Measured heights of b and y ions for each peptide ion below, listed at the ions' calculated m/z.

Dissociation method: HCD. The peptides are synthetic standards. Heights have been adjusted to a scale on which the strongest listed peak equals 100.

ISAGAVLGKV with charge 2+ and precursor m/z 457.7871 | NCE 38
[118.0863,12] "y1"
[201.1234,51] "b2"
[246.1812,68] "y2"
[303.2027,100] "y3"
[329.1819,5] "b4"
[400.2191,10] "b5"
[416.2867,85] "y4"
[499.2875,9] "b6"
[586.3923,13] "y6"
[643.4138,23] "y7"
[714.4509,21] "y8"
[801.4828,41] "y9"

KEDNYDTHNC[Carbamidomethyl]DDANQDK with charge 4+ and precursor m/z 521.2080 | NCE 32
[147.1128,26] "y1"
[252.6243,6] "y4++"
[258.1448,6] "b2"
[262.1397,33] "y2"
[288.1428,6] "y5++"
[373.1718,55] "b3"
[383.1561,8] "b6++"
[390.1983,20] "y3"
[487.2147,95] "b4"
[502.2094,11] "b8++"
[504.2412,100] "y4"
[559.2309,27] "b9++"
[575.2784,59] "y5"
[608.7360,9] "y10++"
[639.2462,15] "b10++"
[650.2780,15] "b5"
[659.2598,14] "y11++"
[690.3053,31] "y6"
[696.7597,36] "b11++"
[716.7733,24] "y12++"
[754.2731,87] "b12++"
[765.3050,16] "b6"
[789.7917,13] "b13++"
[805.3323,7] "y7"
[846.8132,7] "b14++"
[866.3527,5] "b7"
[1079.4059,9] "y9"

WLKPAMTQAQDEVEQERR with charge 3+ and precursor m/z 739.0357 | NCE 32
[166.1137,2] "y2++"
[175.1190,5] "y1"
[300.1707,4] "b2"
[331.2201,3] "y2"
[473.2411,2] "y7++"
[588.3212,1] "y4"
[630.3024,1] "y10++"
[694.3317,1] "y11++"
[744.8555,4] "y12++"
[810.3757,5] "y13++"
[816.4323,1] "y6"
[845.8943,7] "y14++"
[894.4207,100] "y15++"
[945.4749,3] "y7"
[958.4681,14] "y16++"
[1015.0102,2] "y17++"

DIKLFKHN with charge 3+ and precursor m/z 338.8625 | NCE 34
[133.0608,18] "y1"
[229.1183,3] "b2"
[270.1197,100] "y2"
[273.1452,5] "y4++"
[329.6872,12] "y5++"
[357.2133,3] "b3"
[393.7347,58] "y6++"
[398.2146,25] "y3"
[441.7634,2] "b7++"
[450.2767,6] "y7++"
[470.2973,7] "b4"
[545.2831,33] "y4"
[658.3671,27] "y5"
[786.4621,5] "y6"

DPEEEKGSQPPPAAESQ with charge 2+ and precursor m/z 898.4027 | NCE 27
[147.0764,9] "y1"
[213.0870,2] "b2"
[234.1084,21] "y2"
[342.1296,5] "b3"
[363.1510,3] "y3"
[434.1881,4] "y4"
[471.1722,6] "b4"
[549.2409,2] "b10++"
[597.7673,3] "b11++"
[600.2148,9] "b5"
[602.2780,10] "y6"
[646.2937,1] "b12++"
[681.8123,3] "b13++"
[699.3308,22] "y7"
[717.3308,4] "b14++"
[728.3098,4] "b6"
[781.8521,4] "b15++"
[785.3312,2] "b7"
[796.3835,100] "y8"
[825.3681,3] "b16++"
[840.8892,1] "y16++"
[872.3632,4] "b8"
[924.4421,1] "y9"
[1000.4218,48] "b9"
[1068.4956,1] "y11"
[1097.4746,7] "b10"
[1194.5273,3] "b11"
[1196.5906,2] "y12"
[1325.6332,2] "y13"
[1362.6172,5] "b13"
[1433.6543,4] "b14"
[1454.6758,1] "y14"
[1562.6969,5] "b15"
[1649.7289,2] "b16"

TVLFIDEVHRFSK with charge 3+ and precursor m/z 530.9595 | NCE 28
[147.1128,3] "y1"
[201.1234,34] "b2"
[234.1448,1] "y2"
[314.2074,4] "b3"
[381.2133,1] "y3"
[451.7458,2] "y7++"
[509.2592,5] "y8++"
[537.3143,2] "y4"
[565.8013,17] "y9++"
[639.3355,31] "y10++"
[674.3733,3] "y5"
[695.8775,100] "y11++"
[722.8828,4] "b12++"
[745.4117,3] "y12++"
[773.4417,1] "y6"
[902.4843,1] "y7"
[1017.5112,2] "y8"
[1130.5953,1] "y9"